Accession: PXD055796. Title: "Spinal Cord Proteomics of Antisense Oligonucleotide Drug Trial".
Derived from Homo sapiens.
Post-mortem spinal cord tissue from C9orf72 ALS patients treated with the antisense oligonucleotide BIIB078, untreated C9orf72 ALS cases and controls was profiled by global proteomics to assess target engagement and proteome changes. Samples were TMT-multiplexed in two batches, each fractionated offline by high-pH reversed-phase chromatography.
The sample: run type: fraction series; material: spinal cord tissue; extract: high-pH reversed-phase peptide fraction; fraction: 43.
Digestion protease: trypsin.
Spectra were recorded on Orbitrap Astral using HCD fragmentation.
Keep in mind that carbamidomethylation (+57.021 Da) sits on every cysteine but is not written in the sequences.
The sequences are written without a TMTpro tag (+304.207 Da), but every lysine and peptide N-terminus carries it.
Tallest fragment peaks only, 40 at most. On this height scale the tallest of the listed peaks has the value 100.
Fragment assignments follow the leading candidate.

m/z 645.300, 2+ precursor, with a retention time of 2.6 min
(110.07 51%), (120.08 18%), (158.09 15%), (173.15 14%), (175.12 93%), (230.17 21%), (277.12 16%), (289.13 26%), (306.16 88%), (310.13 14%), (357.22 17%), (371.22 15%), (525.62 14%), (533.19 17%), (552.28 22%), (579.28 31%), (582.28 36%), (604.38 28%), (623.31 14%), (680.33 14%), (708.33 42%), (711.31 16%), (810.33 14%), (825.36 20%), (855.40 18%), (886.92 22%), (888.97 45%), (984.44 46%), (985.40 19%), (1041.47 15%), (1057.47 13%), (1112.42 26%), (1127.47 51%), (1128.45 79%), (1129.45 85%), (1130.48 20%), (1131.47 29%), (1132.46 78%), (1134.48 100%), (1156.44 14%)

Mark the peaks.
120.08: imm F, 158.09: y1-NH3, 175.12: y1, 289.13: y2-NH3, 306.16: y2, 579.28: b2, 582.28: y4, 680.33: a3, 708.33: b3, 711.31: y5, 825.36: y6, 855.40: b4, 984.44: b5

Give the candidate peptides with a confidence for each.
CNEFEMR (confident)